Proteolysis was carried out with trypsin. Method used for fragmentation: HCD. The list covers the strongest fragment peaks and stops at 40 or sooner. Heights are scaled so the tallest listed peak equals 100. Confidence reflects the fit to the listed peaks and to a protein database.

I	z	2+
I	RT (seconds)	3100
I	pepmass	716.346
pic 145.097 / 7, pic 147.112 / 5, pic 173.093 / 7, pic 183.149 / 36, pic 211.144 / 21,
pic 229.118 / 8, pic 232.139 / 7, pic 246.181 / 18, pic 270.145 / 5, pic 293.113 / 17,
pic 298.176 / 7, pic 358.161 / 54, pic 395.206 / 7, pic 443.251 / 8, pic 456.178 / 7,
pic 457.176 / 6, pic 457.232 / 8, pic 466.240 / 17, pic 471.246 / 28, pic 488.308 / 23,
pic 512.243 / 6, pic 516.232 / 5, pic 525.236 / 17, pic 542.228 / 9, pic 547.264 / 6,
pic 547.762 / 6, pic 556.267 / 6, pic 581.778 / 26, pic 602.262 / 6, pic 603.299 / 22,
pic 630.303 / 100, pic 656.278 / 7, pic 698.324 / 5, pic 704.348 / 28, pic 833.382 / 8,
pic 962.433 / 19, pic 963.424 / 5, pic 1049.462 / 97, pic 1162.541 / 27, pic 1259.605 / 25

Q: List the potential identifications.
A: TAPLSEETHAYGR
Conf.: 0.99

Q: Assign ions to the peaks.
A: {"145.097": "a(2)", "173.093": "b(2)", "183.149": "int. PL-CO", "211.144": "int. PL", "232.139": "y(2)", "270.145": "b(3)", "298.176": "int. PLS", "395.206": "y(3)", "466.240": "y(4)", "516.232": "y(9)-H2O++", "525.236": "y(9)++", "581.778": "y(10)++", "603.299": "y(5)", "630.303": "y(11)++", "704.348": "y(6)", "833.382": "y(7)", "962.433": "y(8)", "1049.462": "y(9)", "1162.541": "y(10)", "1259.605": "y(11)"}

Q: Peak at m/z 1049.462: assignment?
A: That's y(9) at m/z 1049.462, in other words the last 9 residues (SEETHAYGR), charge 1+.

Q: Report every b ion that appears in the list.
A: b2 and b3.

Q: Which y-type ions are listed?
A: y2, y3, y4, y5, y6, y7, y8, y9, y10 and y11.